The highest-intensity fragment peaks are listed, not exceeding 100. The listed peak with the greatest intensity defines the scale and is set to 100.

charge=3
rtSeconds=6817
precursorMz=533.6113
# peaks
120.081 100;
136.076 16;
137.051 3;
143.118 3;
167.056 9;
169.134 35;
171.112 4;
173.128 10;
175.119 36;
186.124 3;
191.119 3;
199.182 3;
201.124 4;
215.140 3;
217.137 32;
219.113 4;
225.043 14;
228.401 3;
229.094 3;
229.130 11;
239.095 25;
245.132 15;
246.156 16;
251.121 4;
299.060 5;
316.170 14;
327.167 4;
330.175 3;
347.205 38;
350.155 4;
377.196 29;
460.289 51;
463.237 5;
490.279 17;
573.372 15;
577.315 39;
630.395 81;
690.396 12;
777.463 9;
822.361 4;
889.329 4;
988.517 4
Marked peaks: 175.119 [y1 +R] | 246.156 [y2 +A] | 347.205 [y3 +T] | 460.289 [y4 +I] | 573.372 [y5 +L] | 630.395 [y6 +G] | 777.463 [y7 +F] | 245.132 [b2 +LM] | 316.170 [b3 +A] | 463.237 [b4 +F] | 822.361 [b7 +MNN] | 229.130 [y2-NH3] | 330.175 [y3-NH3] | 988.517 [y9-NH3] | 217.137 [a2] | 143.118 [internal-GL-CO] | 171.112 [internal-GL] | 191.119 [internal-AF-CO] | 215.140 [internal-IT] | 219.113 [internal-AF] | 229.094 [internal-NN] | 350.155 [internal-MAF] | 120.081 [immonium F]
ID: LMAFMNNFGLITAR (99%)
Modified residues: none
Chemical formula: C72H115N19O18S2
Theoretical neutral mass: 1597.8109 Da
Protein match: Aconitase (Pden_4567, A1BAT6)
Taxon: Paracoccus denitrificans

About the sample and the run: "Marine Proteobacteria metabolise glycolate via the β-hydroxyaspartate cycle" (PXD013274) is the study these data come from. Organism: Paracoccus denitrificans PD1222. Sample details: strain: PD1222; material: cells; time: mid-exponential phase; extract: SDS lysate, tryptic peptides (SP3). The proteins underwent trypsin digestion. Analysis was carried out on Q Exactive.